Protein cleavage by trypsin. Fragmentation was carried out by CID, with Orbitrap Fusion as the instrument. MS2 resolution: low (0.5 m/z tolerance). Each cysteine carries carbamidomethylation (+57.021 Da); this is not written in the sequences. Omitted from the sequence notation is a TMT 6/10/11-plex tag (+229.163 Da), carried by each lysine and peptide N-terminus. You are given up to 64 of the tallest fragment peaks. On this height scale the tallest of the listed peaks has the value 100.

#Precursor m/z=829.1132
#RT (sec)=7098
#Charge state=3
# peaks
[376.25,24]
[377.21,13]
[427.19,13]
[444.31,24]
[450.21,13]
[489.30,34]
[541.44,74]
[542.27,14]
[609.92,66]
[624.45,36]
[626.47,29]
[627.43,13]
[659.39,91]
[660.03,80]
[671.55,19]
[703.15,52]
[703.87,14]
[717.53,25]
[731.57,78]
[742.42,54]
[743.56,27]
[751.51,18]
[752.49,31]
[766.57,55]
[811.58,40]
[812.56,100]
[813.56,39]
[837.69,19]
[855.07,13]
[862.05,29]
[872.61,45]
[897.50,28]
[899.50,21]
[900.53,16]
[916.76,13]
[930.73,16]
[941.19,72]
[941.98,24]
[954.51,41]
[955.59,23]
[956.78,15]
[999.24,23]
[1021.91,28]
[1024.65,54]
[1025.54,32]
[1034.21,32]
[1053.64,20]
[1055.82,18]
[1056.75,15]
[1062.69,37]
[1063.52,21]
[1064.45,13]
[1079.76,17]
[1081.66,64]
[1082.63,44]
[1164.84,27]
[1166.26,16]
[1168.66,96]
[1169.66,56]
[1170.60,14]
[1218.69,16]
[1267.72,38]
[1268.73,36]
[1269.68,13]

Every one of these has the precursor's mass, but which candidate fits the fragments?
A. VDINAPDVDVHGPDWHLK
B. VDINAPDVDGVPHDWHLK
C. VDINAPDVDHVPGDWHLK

Choice A (VDINAPDVDVHGPDWHLK). Matched b and y ions by option: 26 for A, 19 for B and 22 for C.

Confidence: very high, 99%
Fragment annotation: y1 (376.25), y2 (489.30), y3 (626.47), y4 (812.56), y6 (1024.65), y7 (1081.66), y7++ (541.44), y8 (1218.69), y8++ (609.92), y9++ (659.39), y11++ (766.57), y13++ (872.61), y16++ (1021.91), b2 (444.31), b4 (671.55), b5 (742.42), b7 (954.51), b8 (1053.64), b9 (1168.66), b10 (1267.72), b11++ (703.15), b12++ (731.57), b14++ (837.69), b15++ (930.73), b16++ (999.24), b17++ (1055.82), y3 iso1 (627.43), b5 iso1 (743.56), y4 iso1 (813.56), b7 iso1 (955.59), y6 iso1 (1025.54), y7 iso1 (1082.63), b9 iso1 (1169.66), b10 iso1 (1268.73)